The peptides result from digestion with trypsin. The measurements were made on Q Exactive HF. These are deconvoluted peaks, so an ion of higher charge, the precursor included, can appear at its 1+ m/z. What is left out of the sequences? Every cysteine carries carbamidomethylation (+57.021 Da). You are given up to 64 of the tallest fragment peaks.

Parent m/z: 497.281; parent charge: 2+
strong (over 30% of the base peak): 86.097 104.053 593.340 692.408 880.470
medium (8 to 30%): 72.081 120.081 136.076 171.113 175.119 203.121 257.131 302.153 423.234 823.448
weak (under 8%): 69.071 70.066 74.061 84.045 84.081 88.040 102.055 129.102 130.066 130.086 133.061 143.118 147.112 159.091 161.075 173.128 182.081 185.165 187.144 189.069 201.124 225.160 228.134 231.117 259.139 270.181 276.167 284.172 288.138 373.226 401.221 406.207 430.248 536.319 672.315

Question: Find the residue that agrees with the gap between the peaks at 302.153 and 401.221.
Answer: Gap: 99.068 | Match: valine (V) | Residue mass: 99.068

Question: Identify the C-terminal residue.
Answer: It is arginine (R).

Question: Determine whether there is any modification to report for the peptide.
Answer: Modifications to report: none.

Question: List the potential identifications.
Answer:
  IGMVGLFTR	near certain, 99%

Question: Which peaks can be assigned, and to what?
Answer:
immonium V: 72.081
immonium T: 74.061
immonium L/I: 86.097
immonium M: 104.053
immonium F: 120.081
a2: 143.118
int. GM-CO: 161.075
b2: 171.113
y1: 175.119
int. GM: 189.069
int. MV-CO: 203.121
int. MV: 231.117
y2-NH3: 259.139
int. VGL: 270.181
y2: 276.167
int. GMV: 288.138
b3: 302.153
a4: 373.226
b4: 401.221
y3-NH3: 406.207
y3: 423.234
y4: 536.319
y5: 593.340
y6: 692.408
y7: 823.448
y8: 880.470

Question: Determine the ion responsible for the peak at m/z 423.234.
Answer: m/z: 423.234 | Ion: y3 | Description: the last 3 residues (FTR), charge 1+